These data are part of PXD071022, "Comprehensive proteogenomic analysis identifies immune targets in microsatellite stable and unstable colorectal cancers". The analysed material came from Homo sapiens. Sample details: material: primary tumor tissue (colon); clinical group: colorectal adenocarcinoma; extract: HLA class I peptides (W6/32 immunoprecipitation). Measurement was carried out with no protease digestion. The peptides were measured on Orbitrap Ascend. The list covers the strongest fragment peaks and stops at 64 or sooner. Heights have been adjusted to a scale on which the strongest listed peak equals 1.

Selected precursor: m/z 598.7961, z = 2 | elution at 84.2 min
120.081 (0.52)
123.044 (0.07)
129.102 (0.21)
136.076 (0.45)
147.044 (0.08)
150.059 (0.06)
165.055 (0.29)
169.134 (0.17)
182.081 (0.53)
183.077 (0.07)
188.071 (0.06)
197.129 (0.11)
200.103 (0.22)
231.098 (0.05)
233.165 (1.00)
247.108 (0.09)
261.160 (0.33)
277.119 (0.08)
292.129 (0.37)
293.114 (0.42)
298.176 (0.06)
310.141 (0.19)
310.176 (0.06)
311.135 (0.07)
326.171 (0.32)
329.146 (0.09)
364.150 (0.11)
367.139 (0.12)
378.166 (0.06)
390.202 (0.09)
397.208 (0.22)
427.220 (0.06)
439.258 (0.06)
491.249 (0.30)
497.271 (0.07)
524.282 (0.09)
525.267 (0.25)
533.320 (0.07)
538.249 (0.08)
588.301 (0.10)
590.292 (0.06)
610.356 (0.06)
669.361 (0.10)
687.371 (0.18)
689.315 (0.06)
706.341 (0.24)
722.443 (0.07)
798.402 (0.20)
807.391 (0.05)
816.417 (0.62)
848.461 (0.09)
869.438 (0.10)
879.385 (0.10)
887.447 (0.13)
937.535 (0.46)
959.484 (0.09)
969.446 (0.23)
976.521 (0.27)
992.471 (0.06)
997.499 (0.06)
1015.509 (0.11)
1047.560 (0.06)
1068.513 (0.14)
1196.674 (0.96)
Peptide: LFETPVEAQY (very strong, 99%)
Explained intensity: 66%; Cleavages seen: 8 of 9; Neutral mass: 1195.578 Da
Annotation:
m/z 182.081: y1
m/z 310.141: y2
m/z 706.341: y6
m/z 807.391: y7
m/z 261.160: b2
m/z 390.202: b3
m/z 491.249: b4
m/z 588.301: b5
m/z 687.371: b6
m/z 816.417: b7
m/z 887.447: b8
m/z 1015.509: b9
m/z 292.129: y2-H2O
m/z 293.114: y2-NH3
m/z 364.150: y3-NH3
m/z 689.315: y6-NH3
m/z 669.361: b6-H2O
m/z 798.402: b7-H2O
m/z 869.438: b8-H2O
m/z 997.499: b9-H2O
m/z 233.165: a2
m/z 169.134: internal PV-CO
m/z 197.129: internal PV
m/z 200.103: internal AQ
m/z 231.098: internal ET
m/z 277.119: internal FE
m/z 298.176: internal TPV
m/z 311.135: internal EAQ-H2O
m/z 326.171: internal PVE
m/z 329.146: internal EAQ
m/z 378.166: internal FET
m/z 397.208: internal PVEA
m/z 427.220: internal ETPV
m/z 525.267: internal PVEAQ
m/z 120.081: F immonium
m/z 136.076: Y immonium